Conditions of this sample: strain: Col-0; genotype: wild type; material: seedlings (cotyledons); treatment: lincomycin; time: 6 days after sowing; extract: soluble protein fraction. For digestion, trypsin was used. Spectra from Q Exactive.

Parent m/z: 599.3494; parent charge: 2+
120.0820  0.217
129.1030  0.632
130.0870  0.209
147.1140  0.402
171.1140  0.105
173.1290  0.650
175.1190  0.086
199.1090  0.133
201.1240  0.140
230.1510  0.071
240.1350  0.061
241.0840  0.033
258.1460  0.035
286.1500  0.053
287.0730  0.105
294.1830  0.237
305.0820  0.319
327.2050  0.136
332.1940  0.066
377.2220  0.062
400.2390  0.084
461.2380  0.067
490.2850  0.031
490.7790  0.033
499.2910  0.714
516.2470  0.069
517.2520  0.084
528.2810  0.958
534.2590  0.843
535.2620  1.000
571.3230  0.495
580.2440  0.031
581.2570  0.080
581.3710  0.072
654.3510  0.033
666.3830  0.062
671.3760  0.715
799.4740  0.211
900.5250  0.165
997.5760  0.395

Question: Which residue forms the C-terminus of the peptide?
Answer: Lysine, K.

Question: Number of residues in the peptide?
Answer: The peptide has 11 residues.

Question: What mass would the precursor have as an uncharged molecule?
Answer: The m/z less the proton mass (1.00728), all multiplied by 2, is 1196.684 Da.

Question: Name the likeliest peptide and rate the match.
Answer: SLPTKPIEGQK (very high, 99%)

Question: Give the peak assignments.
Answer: 129.1030 (y1-H2O), 130.0870 (y1-NH3), 147.1140 (y1), 173.1290 (a2), 201.1240 (b2), 258.1460 (y2-NH3), 327.2050 (int. PTK), 332.1940 (y3), 400.2390 (y7(2+)), 461.2380 (y4), 490.2850 (y9-H2O(2+)), 490.7790 (y9-NH3(2+)), 499.2910 (y9(2+)), 654.3510 (y6-NH3), 666.3830 (int. PTKPIE), 671.3760 (y6), 799.4740 (y7), 900.5250 (y8), 997.5760 (y9)

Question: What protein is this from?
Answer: Phosphoglucomutase, chloroplastic (PGMP, Q9SCY0), residues 71 to 81; it is shared, with other genes numbering 2.